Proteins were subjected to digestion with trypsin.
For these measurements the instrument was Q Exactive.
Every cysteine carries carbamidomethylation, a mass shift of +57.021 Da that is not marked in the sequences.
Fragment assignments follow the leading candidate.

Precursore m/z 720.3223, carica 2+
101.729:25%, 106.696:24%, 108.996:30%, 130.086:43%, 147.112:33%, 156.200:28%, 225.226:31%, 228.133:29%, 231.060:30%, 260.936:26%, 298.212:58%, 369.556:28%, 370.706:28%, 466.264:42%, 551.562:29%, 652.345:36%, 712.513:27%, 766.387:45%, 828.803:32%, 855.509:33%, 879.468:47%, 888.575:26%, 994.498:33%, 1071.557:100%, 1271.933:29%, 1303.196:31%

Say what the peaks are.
[(147.112, "y(1) +K"), (466.264, "y(4) +TAF"), (652.345, "y(5) +W"), (766.387, "y(6) +N"), (879.468, "y(7) +I"), (994.498, "y(8) +D"), (231.060, "b(2) +DD"), (130.086, "y(1)-NH3")]

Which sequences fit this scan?
DDNTDINWTAFK
Probability correct: 0.99

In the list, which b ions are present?
b2.

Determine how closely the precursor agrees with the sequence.
m/z calculated: 720.3255. Resulting error: -4.5 ppm.

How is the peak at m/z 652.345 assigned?
The signal at m/z 652.345 is annotated y(5): the last 5 residues (WTAFK), charge 1+.